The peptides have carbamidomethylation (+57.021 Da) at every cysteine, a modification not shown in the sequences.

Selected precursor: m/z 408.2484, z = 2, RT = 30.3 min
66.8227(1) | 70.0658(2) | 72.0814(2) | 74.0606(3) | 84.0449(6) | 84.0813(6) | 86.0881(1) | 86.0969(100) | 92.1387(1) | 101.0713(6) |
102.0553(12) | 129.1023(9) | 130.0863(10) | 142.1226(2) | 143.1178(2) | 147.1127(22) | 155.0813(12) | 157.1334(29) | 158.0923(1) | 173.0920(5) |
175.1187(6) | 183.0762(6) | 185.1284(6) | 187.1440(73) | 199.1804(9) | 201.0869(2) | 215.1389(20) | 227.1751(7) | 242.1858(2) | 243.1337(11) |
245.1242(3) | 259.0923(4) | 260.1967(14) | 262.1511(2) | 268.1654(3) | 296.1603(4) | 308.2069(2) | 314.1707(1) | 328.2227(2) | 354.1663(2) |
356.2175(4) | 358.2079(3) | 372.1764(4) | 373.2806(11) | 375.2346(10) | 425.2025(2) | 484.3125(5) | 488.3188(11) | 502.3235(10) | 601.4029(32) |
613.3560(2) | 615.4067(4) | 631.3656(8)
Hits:
1) EAIEILK | 0.65
2) ALEELLK | 0.15
The evidence is split between these peptides.
Peak labels for the leading candidate:
66.8227(1) (?) | 70.0658(2) (?) | 72.0814(2) (?) | 74.0606(3) (?) | 84.0449(6) (imm(E-18)) | 84.0813(6) (imm(K-17)) | 86.0881(1) (?) | 86.0969(100) (imm(L/I)) | 92.1387(1) (?) | 101.0713(6) (?) |
102.0553(12) (a1) | 129.1023(9) (y1-18) | 130.0863(10) (y1-17) | 142.1226(2) (?) | 143.1178(2) (?) | 147.1127(22) (y1) | 155.0813(12) (?) | 157.1334(29) (int. AI-28) | 158.0923(1) (?) | 173.0920(5) (a2) |
175.1187(6) (?) | 183.0762(6) (b2-18) | 185.1284(6) (int. AI) | 187.1440(73) (?) | 199.1804(9) (int. IL-28) | 201.0869(2) (b2) | 215.1389(20) (int. IE-28) | 227.1751(7) (int. IL) | 242.1858(2) (y2-18) | 243.1337(11) (int. IE) |
245.1242(3) (?) | 259.0923(4) (?) | 260.1967(14) (y2) | 262.1511(2) (?) | 268.1654(3) (?) | 296.1603(4) (b3-18) | 308.2069(2) (y5^2+) | 314.1707(1) (b3) | 328.2227(2) (?) | 354.1663(2) (?) |
356.2175(4) (int. IEI) | 358.2079(3) (?) | 372.1764(4) (?) | 373.2806(11) (y3) | 375.2346(10) (?) | 425.2025(2) (b4-18) | 484.3125(5) (y4-18) | 488.3188(11) (?) | 502.3235(10) (y4) | 601.4029(32) (?) |
613.3560(2) (?) | 615.4067(4) (y5) | 631.3656(8) (?)

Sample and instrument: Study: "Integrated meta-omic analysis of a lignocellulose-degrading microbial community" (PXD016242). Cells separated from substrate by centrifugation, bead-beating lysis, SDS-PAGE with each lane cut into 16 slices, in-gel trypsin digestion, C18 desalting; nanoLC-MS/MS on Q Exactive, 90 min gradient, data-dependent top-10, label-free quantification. Peptides were produced with trypsin as the protease. Instrument: Q Exactive, HCD.